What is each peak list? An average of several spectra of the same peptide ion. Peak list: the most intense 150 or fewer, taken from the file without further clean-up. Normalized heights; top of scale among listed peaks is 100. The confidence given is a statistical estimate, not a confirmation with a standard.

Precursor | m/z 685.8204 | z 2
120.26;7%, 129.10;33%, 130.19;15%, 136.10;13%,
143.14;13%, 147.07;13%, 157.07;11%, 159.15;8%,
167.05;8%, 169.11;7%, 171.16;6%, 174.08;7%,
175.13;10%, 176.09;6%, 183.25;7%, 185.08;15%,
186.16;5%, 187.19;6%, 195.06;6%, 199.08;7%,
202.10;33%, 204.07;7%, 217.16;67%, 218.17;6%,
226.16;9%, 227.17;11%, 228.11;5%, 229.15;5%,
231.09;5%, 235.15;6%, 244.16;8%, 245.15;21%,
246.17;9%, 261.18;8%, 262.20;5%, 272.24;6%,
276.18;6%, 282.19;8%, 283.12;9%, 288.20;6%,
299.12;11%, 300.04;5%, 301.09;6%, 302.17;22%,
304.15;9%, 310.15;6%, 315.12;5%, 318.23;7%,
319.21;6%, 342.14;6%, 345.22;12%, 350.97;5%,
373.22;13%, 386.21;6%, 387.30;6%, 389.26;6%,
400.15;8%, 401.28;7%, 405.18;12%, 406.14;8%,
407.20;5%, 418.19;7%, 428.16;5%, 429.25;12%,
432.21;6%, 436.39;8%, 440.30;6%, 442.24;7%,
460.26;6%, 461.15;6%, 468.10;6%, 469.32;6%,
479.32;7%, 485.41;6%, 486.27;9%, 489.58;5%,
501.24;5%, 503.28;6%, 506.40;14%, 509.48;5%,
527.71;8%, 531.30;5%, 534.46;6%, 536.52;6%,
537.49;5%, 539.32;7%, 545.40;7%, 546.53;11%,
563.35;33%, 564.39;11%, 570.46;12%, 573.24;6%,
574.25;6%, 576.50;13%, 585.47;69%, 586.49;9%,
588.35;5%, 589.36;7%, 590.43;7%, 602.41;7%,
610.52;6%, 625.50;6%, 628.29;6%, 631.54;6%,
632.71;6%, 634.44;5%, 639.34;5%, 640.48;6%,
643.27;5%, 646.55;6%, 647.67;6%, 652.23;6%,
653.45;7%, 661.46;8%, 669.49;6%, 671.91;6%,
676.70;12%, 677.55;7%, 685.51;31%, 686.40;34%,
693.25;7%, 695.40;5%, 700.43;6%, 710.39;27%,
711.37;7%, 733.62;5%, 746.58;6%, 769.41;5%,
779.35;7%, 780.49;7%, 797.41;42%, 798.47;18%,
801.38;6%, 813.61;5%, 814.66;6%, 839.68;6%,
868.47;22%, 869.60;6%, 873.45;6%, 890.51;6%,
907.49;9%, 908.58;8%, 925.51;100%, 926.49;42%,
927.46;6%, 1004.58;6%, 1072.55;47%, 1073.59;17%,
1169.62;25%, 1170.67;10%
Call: SNPFGASFGTSGNK, probability 99%
PTMs: none
Chemical formula: C59H87N17O21
Matched intensity: 44%
Bonds covered: 12 of 13
Peak annotations: y1-H2O+ = 129.10 | y1+ = 147.07 | a2+ = 174.08 | b2-NH3+ = 185.08 | b2+ = 202.10 | y2-NH3+ = 244.16 | y2+ = 261.18 | b3-NH3+ = 282.19 | b3+ = 299.12 | y3+ = 318.23 | y4+ = 405.18 | b4-H2O+ = 428.16 | b4-NH3+ = 429.25 | b5-NH3+ = 486.27 | b5+ = 503.28 | y5+ = 506.40 | y6+ = 563.35 | y6+ M+1 = 564.39 | b6+ = 574.25 | y12-H2O++ = 576.50 | y12++ = 585.47 | b7+ = 661.46 | parent-H2O++ = 676.70 | y7+ = 710.39 | y7+ M+1 = 711.37 | y8+ = 797.41 | y8+ M+1 = 798.47 | y9+ = 868.47 | y9+ M+1 = 869.60 | y10-H2O+ = 907.49 | y10+ = 925.51 | y10+ M+1 = 926.49 | y11+ = 1072.55 | y11+ M+1 = 1073.59 | y12+ = 1169.62 | y12+ M+1 = 1170.67

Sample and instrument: Taxon: Zea mays. Method used for fragmentation: HCD. Fragments were measured at unit resolution, so match them within 0.5 m/z.